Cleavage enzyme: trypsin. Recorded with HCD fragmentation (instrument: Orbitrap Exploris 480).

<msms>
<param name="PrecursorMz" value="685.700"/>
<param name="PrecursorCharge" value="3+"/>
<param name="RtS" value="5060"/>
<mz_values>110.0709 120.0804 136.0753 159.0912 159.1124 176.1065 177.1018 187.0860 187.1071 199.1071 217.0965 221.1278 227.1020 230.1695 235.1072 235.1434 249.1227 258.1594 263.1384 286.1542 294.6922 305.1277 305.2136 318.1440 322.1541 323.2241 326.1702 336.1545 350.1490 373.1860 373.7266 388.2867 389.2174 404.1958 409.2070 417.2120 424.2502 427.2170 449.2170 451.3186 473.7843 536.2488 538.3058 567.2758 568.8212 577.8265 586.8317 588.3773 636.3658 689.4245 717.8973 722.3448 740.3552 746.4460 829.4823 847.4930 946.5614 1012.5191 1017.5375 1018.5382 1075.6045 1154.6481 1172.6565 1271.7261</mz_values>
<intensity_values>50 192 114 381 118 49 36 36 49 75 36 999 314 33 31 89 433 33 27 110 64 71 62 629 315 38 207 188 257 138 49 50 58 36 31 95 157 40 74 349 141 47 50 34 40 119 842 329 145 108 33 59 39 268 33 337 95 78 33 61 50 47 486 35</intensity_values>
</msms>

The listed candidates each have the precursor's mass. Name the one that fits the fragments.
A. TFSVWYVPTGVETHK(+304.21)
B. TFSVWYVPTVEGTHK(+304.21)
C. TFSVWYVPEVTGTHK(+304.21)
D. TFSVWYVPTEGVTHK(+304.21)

TFSVWYVPEVTGTHK(+304.21), candidate C.

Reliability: 0.99
What each peak is: 110.07 imm H; 120.08 imm F; 136.08 imm Y; 159.09 imm W; 159.11 int(SV-CO); 187.11 int(SV); 199.11 int(PE-CO); 217.10 int(FS-H2O); 221.13 a2; 227.10 int(PE); 235.11 int(FS); 235.14 int(YV-CO); 249.12 b2; 258.16 int(VW-CO); 263.14 int(YV); 286.15 int(VW); 294.69 y2++; 305.21 tag ion; 318.14 b3-H2O; 322.15 int(WY-CO); 326.17 int(VPE); 336.15 b3; 350.15 int(WY); 373.19 int(SVW); 373.73 y4++; 417.21 b4-H2O; 424.25 y5++; 427.22 int(PEVT); 449.22 int(VWY); 451.32 y1; 473.78 y6++; 536.25 int(SVWY); 538.31 y7++; 577.83 y8-H2O++; 586.83 y8++; 588.38 y2; 636.37 y9++; 689.42 y3; 717.90 y10++; 746.45 y4; 829.48 y5-H2O; 847.49 y5; 946.56 y6; 1075.60 y7; 1154.65 y8-H2O; 1172.66 y8; 1271.73 y9